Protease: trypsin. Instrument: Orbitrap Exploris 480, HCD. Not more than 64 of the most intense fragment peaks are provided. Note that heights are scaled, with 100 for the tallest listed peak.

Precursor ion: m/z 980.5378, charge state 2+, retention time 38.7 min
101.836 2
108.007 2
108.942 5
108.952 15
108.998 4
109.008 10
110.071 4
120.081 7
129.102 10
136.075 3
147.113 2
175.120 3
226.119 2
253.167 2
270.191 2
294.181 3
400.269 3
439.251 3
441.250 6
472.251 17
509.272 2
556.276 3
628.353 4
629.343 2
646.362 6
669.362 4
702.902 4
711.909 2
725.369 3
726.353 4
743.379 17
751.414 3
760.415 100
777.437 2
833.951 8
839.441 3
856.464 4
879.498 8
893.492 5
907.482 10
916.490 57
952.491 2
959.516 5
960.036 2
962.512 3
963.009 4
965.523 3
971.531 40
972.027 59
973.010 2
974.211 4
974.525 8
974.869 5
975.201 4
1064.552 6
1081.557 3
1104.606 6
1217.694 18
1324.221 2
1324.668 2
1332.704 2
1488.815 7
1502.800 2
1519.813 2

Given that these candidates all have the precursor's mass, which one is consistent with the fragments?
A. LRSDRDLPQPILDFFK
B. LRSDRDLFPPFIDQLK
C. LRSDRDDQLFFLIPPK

It is A, LRSDRDLPQPILDFFK. b and y ion matches: 20 for A, 11 for B and 9 for C.

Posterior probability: 0.99
Ion assignments: 120.08 = immonium F, 129.10 = y1-H2O, 147.11 = y1, 226.12 = int PQ, 253.17 = b2-NH3, 270.19 = b2, 294.18 = y2, 441.25 = y3, 472.25 = b4, 556.28 = y4, 628.35 = b5, 646.36 = b11^2+, 669.36 = y5, 702.90 = b12^2+, 725.37 = b6-H2O, 726.35 = b6-NH3, 743.38 = b6, 751.41 = b13-H2O^2+, 760.42 = b13^2+, 833.95 = b14^2+, 839.44 = b7-NH3, 856.46 = b7, 879.50 = y7, 907.48 = b15^2+, 971.53 = precursor-H2O^2+, 972.03 = precursor-NH3^2+, 1064.55 = b9-NH3, 1104.61 = y9, 1217.69 = y10, 1488.82 = y12, 1502.80 = b13-NH3, 1519.81 = b13